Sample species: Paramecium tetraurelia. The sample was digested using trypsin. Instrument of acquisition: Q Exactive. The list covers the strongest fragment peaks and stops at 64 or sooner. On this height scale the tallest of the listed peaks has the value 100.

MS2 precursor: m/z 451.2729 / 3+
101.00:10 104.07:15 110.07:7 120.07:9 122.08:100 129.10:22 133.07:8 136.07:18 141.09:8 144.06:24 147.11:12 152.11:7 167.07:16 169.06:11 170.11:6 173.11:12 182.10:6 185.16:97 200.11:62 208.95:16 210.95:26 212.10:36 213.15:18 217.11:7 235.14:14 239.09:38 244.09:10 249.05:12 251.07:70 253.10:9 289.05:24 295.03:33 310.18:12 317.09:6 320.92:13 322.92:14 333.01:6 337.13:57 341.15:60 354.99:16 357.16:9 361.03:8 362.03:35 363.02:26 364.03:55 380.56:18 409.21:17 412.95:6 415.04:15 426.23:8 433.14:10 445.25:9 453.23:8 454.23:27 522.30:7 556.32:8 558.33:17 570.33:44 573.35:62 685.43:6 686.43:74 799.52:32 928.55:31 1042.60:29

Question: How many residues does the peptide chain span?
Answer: The peptide has 12 residues.

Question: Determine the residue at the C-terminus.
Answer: K, that is, lysine.

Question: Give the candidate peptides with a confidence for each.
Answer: VIPNEIIGNVRK, probability 0.99

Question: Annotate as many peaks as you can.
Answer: 129.10 -> y1-H2O, 147.11 -> y1, 152.11 -> y2++, 380.56 -> y10+++, 556.32 -> y5-NH3, 570.33 -> y10++, 573.35 -> y5, 686.43 -> y6, 799.52 -> y7, 928.55 -> y8, 1042.60 -> y9